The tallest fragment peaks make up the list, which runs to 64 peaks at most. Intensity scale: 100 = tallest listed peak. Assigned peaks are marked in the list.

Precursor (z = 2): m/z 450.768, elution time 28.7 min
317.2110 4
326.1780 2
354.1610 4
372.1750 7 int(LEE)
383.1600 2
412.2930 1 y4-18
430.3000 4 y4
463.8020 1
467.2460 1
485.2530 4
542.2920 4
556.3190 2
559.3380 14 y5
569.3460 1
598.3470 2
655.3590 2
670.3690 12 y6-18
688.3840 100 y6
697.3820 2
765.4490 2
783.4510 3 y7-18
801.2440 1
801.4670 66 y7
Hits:
1. VLEELLGK | secure, 99%
Explained intensity: 86%; Bond coverage: 4 of 7; Source protein: Elongation factor 3 (PDIGIT_LOCUS7130, A0A9W4UFS0); Residues: 22-29; Residues whose order the peaks leave open: L5-K8

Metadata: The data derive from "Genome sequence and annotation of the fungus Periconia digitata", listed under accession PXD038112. The biological source of the sample is Periconia digitata. Conditions of this sample: strain: Y3 (CNCM I-4278); material: mycelium. The sample was digested using trypsin. These spectra were measured on timsTOF Pro.